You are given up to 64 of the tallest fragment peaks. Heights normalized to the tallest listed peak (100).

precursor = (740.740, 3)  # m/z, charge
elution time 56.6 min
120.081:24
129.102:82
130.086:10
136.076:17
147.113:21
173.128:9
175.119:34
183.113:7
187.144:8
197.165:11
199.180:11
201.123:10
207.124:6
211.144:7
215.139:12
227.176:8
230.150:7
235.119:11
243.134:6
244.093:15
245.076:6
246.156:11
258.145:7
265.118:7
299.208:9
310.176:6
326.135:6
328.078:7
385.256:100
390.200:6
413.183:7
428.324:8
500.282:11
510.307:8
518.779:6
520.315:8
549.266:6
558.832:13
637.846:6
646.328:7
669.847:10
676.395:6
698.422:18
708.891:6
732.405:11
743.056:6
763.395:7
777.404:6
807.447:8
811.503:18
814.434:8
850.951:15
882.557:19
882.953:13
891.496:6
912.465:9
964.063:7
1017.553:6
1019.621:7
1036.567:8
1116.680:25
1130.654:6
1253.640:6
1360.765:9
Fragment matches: y1 +R (175.119); y3 +PL (385.256); y4 +D (500.282); y6 +VV (698.422); y7 +I (811.503); y9²⁺ +HA (510.307); y10²⁺ +P (558.832); y16²⁺ (882.953); b2 +KT (230.150); b12²⁺ (669.847); y16-CH4SO²⁺ (850.951); int(ISG) (258.145)
Peptide: KTLISGM[+15.9949]IDEPHAIVVDPLR
How sure: very high
Mods: oxidation on M7
Theoretical neutral mass: 2219.1984 Da
Share of listed intensity explained: 31%
Bonds covered: 10 of 19
Source protein: Prolow-density lipoprotein receptor-related protein 1 (LRP1, Q07954)
Taxon: Homo sapiens
Order not fixed by the main ion series: K1-T2, S5-E10, P18-L19

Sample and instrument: The sample under study is from Homo sapiens. Conditions of this sample: clinical group: histologically normal; time: fetal; material: gut; extract: basic reversed-phase peptide fractionation; method: basic reversed-phase fractionation, LTQ Orbitrap Elite; fraction: 16. enzyme=trypsin. The method of fragmentation was HCD.